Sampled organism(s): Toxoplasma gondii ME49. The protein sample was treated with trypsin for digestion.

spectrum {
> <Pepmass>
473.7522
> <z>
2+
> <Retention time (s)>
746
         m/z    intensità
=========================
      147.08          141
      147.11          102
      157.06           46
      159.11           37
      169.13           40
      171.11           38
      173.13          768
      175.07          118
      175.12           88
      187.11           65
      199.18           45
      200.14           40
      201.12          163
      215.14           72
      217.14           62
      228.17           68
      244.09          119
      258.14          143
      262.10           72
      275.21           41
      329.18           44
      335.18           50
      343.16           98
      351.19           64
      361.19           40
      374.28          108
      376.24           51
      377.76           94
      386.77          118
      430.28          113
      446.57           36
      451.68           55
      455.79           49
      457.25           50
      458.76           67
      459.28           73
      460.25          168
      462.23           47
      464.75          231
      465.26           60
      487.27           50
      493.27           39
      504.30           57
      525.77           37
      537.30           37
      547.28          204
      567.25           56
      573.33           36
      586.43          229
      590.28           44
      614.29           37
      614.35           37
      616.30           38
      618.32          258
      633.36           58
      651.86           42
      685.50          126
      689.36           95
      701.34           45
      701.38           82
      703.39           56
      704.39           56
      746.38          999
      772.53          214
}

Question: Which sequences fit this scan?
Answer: SLGAASPTSR
Confidence in the match: very high
Lower-ranked matches: none found

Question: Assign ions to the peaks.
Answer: 175.12 is y1, 460.25 is y4, 547.28 is y5, 618.32 is y6, 689.36 is y7, 746.38 is y8, 201.12 is b2, 258.14 is b3, 329.18 is b4, 173.13 is a2, 464.75 is parent-H2O++, 171.11 is internal-LG
Probably mixed in: SSSVIVVKK [z=2] - 147.11 is y1, 175.07 is b2, 262.10 is b3, 275.21 is y2, 374.28 is y3, 573.33 is b6, 586.43 is y5, 685.50 is y6, 772.53 is y7